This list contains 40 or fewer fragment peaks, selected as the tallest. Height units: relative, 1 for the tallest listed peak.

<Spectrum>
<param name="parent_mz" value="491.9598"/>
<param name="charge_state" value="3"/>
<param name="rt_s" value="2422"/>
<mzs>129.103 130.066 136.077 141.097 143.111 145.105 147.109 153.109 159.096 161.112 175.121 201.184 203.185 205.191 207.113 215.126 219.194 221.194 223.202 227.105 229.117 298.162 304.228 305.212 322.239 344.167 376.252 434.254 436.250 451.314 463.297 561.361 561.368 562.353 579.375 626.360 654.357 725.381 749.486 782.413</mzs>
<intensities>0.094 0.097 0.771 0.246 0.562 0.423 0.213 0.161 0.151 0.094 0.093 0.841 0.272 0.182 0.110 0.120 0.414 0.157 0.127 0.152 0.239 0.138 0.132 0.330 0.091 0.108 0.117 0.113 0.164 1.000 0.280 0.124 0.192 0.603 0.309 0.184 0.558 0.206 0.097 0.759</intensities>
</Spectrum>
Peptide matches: {"(itraq8)-WYAGLQK(itraq8)": "moderate, 80%"}
Observed mass: 1472.858 Da
Ions assigned:
  136.077 immonium Y
  305.212 intact tag
  451.314 y1
  463.297 a1
  561.368 y2-H2O
  562.353 y2-NH3
  579.375 y2
  626.360 a2
  654.357 b2
  725.381 b3
  749.486 y4
  782.413 b4

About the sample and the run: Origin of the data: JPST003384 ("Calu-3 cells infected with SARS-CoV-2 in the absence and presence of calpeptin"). Sampled organism(s): Homo sapiens. enzyme=trypsin. The peptides were measured on TripleTOF 5600.